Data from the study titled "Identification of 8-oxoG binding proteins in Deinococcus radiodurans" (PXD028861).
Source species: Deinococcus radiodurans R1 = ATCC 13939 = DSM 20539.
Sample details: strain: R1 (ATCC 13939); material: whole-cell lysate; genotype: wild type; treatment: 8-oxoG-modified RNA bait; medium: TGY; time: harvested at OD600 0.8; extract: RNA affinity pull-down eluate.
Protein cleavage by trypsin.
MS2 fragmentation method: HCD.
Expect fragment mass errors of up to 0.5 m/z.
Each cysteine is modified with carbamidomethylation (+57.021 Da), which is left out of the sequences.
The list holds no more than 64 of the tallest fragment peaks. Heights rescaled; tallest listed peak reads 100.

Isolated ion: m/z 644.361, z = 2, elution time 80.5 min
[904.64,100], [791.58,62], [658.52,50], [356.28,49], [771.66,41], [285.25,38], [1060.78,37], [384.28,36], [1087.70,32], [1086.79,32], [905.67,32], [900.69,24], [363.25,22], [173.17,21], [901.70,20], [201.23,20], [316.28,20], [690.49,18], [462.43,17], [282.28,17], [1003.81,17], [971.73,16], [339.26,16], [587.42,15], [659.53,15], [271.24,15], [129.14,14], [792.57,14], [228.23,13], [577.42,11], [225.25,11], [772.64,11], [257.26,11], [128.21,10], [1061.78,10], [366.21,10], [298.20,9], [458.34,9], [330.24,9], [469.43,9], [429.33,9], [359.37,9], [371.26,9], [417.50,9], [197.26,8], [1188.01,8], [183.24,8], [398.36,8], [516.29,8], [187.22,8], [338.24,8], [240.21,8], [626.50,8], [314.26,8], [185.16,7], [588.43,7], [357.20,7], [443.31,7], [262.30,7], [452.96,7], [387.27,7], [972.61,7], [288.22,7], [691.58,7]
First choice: GGLGVITLDVTDK (prob. 99%)
Modifications: none
Chemical formula: C56H98N14O20
Calculated mass: 1286.7082 Da
Taxon: Deinococcus radiodurans
Residues the ladder does not order: D12-K13
Fragment ions:
m/z 129.14: y_1-H2O
m/z 228.23: b_3
m/z 257.26: a_4
m/z 262.30: y_2
m/z 285.25: b_4
m/z 356.28: a_5
m/z 363.25: y_3
m/z 366.21: b_5-H2O
m/z 384.28: b_5
m/z 387.27: y_7-H2O++
m/z 452.96: y_8++
m/z 462.43: y_4
m/z 577.42: y_5
m/z 587.42: y_11++
m/z 690.49: y_6
m/z 691.58: y_6 isotope
m/z 791.58: y_7
m/z 792.57: y_7 isotope
m/z 904.64: y_8
m/z 905.67: y_8 isotope
m/z 1003.81: y_9
m/z 1060.78: y_10
m/z 1061.78: y_10 isotope